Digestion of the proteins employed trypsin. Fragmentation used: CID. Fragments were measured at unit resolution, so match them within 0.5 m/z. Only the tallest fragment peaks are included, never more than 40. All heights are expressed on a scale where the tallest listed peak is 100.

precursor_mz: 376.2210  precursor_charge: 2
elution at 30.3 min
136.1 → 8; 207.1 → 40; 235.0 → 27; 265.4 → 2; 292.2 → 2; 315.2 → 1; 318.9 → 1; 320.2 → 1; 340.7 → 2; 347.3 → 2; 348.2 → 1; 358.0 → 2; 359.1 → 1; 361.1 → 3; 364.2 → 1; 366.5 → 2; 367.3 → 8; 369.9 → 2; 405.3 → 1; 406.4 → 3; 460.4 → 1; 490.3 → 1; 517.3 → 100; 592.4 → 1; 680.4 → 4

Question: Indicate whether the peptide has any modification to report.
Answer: Nope.

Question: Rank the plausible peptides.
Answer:
* AYGLTVK | 99%

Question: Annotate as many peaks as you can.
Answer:
| m/z | ion |
|---|---|
| 347.3 | y3 |
| 517.3 | y5 |
| 680.4 | y6 |
| 340.7 | y6++ |
| 235.0 | b2 |
| 207.1 | a2 |
| 367.3 | precursor-H2O++ |
| 136.1 | imm Y |

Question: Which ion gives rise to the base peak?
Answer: You are looking at y5 at m/z 517.3, which corresponds to the last 5 residues (GLTVK), charge 1+.

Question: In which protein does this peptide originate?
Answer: D-aminoacyl-tRNA deacylase (dtd, A6QHH5), residues 114 to 120.

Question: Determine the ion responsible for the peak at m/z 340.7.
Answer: That's y6++ at m/z 340.7, in other words the last 6 residues (YGLTVK), charge 2+.

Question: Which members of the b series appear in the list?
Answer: b2.